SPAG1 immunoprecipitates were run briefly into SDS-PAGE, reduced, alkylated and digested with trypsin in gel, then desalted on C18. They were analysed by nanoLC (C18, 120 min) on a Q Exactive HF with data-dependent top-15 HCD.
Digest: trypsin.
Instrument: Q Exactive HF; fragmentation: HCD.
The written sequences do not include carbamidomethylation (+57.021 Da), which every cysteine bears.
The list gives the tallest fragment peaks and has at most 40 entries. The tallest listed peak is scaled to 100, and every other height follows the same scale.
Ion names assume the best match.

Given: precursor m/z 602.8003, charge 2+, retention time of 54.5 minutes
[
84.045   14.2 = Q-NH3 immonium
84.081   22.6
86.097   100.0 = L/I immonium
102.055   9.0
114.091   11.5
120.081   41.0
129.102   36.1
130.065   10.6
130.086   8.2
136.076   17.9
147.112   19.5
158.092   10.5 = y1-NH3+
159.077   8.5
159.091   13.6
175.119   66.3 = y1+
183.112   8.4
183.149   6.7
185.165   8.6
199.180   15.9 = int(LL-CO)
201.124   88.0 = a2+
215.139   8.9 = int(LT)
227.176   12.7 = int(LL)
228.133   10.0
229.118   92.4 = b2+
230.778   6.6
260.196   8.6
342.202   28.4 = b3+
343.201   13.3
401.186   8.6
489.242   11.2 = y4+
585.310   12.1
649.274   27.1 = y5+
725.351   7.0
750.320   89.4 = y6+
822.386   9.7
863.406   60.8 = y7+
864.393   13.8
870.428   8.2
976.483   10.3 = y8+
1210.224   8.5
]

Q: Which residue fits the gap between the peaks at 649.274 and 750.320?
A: They sit 101.046 apart, and that matches threonine (T) (residue mass 101.048).

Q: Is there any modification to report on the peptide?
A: Modifications to report: none.

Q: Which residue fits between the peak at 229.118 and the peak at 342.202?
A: The gap is 113.084, which matches leucine or isoleucine (L/I), residue mass 113.084.

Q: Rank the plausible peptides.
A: DLLLTCAQDR
Reliability: probable, 90%

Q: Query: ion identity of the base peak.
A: The ion L/I immonium accounts for m/z 86.097: the immonium ion of leucine or isoleucine.

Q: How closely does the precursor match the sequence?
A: Using the theoretical m/z of 602.8032, one obtains an error of -4.7 ppm.

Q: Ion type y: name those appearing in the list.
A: y1, y4, y5, y6, y7 and y8.

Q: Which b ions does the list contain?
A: b2 and b3.